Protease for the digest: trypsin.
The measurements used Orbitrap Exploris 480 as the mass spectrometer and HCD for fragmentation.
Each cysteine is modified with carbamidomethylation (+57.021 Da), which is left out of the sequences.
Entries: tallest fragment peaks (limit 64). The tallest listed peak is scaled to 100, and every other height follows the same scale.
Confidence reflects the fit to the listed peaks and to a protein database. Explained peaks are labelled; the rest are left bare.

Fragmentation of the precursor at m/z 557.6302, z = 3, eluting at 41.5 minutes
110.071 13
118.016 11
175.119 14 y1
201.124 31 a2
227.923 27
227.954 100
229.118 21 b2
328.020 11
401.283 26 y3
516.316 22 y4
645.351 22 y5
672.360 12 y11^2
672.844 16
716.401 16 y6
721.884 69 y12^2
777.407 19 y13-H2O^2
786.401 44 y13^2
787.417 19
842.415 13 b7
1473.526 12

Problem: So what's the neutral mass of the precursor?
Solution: 1669.869 Da, i.e. (m/z − 1.00728) × 3.

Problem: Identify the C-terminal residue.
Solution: R, arginine.

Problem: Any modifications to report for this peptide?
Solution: No modification to report.

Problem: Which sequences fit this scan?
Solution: VEVERDNLAEDILR [99%]

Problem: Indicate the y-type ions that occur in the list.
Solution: y1, y3, y4, y5, y6, y11, y12 and y13.